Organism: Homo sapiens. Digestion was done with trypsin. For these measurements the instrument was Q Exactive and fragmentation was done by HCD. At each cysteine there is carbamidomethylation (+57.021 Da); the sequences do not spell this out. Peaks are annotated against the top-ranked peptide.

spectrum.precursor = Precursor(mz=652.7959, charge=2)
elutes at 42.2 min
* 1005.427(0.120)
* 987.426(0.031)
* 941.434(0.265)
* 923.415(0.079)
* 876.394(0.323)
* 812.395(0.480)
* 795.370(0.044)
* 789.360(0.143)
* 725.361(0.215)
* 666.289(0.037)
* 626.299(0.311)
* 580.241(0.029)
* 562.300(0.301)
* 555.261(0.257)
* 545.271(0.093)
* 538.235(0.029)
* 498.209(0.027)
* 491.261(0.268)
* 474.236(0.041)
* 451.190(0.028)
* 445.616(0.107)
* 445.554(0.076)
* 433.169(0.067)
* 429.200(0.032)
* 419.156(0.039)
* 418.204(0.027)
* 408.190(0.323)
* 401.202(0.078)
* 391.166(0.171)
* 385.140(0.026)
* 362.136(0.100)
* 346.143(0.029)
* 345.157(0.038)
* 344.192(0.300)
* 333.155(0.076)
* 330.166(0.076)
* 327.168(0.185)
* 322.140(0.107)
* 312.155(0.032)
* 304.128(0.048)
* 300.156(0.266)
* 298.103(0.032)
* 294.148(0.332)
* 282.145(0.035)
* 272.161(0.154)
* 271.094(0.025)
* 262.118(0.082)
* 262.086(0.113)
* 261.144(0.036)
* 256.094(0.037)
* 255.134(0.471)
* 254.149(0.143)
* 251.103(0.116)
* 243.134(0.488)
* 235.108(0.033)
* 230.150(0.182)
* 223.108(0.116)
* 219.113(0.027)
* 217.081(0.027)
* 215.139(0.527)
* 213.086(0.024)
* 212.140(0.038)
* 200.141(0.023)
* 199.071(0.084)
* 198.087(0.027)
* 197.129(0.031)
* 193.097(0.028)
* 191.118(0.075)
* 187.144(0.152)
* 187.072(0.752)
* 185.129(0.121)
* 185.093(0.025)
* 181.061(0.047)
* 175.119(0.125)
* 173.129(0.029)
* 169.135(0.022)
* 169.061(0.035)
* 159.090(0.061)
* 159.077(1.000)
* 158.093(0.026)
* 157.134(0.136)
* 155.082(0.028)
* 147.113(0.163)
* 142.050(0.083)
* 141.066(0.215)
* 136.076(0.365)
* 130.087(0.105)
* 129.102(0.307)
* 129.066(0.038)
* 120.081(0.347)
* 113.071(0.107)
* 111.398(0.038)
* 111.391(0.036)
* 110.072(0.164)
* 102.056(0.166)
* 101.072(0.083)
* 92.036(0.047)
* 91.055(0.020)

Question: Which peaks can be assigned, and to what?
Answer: 102.056 imm. E; 120.081 imm. F; 129.102 y1-H2O; 130.087 y1-NH3; 136.076 imm. Y; 147.113 y1; 159.077 a2; 169.061 b2-H2O; 187.072 b2; 230.150 y2-CH4SO; 272.161 a3; 282.145 b3-H2O; 294.148 y2; 300.156 b3; 304.128 int(SYA-H2O); 312.155 int(LES-H2O); 322.140 int(SYA); 330.166 int(LES); 333.155 int(AFN); 344.192 y3-CH4SO; 391.166 y3-NH3; 401.202 a4; 408.190 y3; 429.200 b4; 491.261 y4-CH4SO; 538.235 y4-NH3; 555.261 y4; 562.300 y5-CH4SO; 626.299 y5; 725.361 y6-CH4SO; 789.360 y6; 812.395 y7-CH4SO; 876.394 y7; 941.434 y8-CH4SO; 987.426 y8-H2O; 1005.427 y8

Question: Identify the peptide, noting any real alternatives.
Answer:
1. N(deam)ALESYAFNM(ox)K [0.98]

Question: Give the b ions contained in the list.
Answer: b2, b3 and b4.

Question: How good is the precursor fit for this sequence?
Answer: The m/z calculates to 652.7950, so the error is +1.4 ppm.

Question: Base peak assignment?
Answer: m/z: 159.077 | Ion: a2 | Description: the first 2 residues (NA), charge 1+, minus CO